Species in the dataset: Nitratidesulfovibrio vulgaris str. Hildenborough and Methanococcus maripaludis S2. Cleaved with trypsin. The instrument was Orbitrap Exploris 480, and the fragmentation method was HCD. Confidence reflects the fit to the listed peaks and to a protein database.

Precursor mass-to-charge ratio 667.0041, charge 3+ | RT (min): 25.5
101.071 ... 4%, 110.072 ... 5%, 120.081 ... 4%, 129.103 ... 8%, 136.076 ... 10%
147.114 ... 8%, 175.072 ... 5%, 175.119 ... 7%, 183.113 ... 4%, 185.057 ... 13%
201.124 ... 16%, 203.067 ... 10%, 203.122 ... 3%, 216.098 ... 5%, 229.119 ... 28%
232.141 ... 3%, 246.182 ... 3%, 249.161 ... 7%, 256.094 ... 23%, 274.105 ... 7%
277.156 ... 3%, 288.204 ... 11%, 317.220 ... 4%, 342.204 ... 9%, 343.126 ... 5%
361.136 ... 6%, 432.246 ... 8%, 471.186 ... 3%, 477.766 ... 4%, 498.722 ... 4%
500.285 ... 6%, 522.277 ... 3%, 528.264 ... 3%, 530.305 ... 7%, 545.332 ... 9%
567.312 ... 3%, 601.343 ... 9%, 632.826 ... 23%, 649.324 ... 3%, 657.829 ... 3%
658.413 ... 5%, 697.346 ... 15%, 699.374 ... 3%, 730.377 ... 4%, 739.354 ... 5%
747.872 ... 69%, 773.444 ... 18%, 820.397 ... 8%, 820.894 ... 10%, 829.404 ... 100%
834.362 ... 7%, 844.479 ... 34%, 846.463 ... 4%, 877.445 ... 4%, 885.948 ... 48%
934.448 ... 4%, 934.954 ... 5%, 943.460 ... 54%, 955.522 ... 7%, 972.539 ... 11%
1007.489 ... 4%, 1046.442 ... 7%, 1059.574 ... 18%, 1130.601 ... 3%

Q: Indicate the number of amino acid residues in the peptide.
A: It contains 17 residues.

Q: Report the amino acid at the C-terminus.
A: R, that is, arginine.

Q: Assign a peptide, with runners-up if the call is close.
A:
1. IDIYTETRYNEANAIGR, 0.99

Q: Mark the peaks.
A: 136.076 [immonium Y]; 175.119 [y1]; 201.124 [a2]; 229.119 [b2]; 232.141 [y2]; 249.161 [internal IY-CO]; 277.156 [internal IY]; 342.204 [b3]; 530.305 [y5]; 601.343 [y6]; 632.826 [y11++]; 697.346 [y12++]; 739.354 [y13-NH3++]; 747.872 [y13++]; 820.397 [y14-H2O++]; 820.894 [y14-NH3++]; 829.404 [y14++]; 885.948 [y15++]; 934.448 [y16-H2O++]; 934.954 [y16-NH3++]; 943.460 [y16++]; 1007.489 [y9]
Likely also present: DSASQADIIDAVK (2+), giving 147.114 [y1]; 203.067 [b2]; 246.182 [y2]; 274.105 [b3]; 317.220 [y3]; 361.136 [b4]; 432.246 [y4]; 545.332 [y5]; 658.413 [y6]; 773.444 [y7]; 844.479 [y8]; 972.539 [y9]; 1059.574 [y10]; 1130.601 [y11]